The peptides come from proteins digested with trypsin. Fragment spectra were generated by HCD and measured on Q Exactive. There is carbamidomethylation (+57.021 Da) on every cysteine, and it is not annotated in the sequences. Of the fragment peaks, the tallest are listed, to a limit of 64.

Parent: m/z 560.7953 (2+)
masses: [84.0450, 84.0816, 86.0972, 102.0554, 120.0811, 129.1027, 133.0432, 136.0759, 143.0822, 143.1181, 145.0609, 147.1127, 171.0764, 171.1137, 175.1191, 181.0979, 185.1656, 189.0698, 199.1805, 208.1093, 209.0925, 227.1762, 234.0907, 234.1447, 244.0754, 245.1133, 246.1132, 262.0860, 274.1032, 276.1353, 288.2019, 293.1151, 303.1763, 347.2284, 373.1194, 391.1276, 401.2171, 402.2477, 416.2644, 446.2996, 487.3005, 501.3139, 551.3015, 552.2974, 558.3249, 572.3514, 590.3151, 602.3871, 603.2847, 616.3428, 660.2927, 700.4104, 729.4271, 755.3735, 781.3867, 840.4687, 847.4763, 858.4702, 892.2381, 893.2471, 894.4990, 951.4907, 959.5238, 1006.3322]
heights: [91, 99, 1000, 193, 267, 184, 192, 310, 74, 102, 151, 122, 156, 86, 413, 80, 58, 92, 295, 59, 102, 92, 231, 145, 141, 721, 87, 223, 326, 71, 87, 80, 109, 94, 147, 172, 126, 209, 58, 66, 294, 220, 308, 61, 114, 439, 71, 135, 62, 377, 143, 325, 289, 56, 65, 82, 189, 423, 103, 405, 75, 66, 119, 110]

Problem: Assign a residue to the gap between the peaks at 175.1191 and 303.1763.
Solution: The gap amounts to 128.0572; the matching residue is glutamine (Q) at residue mass 128.0586.

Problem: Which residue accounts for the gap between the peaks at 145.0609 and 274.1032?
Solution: Delta = 129.0423; match: glutamate (E) (residue mass 129.0426).

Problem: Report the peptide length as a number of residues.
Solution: The peptide is 10 residues long.

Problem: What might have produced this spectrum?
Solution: SGEFQAVVQR (probable, 90%)

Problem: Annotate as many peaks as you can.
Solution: 84.0450: imm(E-H2O); 102.0554: imm(E); 120.0811: imm(F); 145.0609: b2; 175.1191: y1; 274.1032: b3; 303.1763: y2; 402.2477: y3; 501.3139: y4; 572.3514: y5; 700.4104: y6; 847.4763: y7

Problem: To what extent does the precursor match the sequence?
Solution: Against the calculated m/z of 560.7909, the error is +7.8 ppm.

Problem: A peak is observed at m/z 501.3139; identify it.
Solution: m/z 501.3139 is labelled y4, which refers to the last 4 residues (VVQR), charge 1+.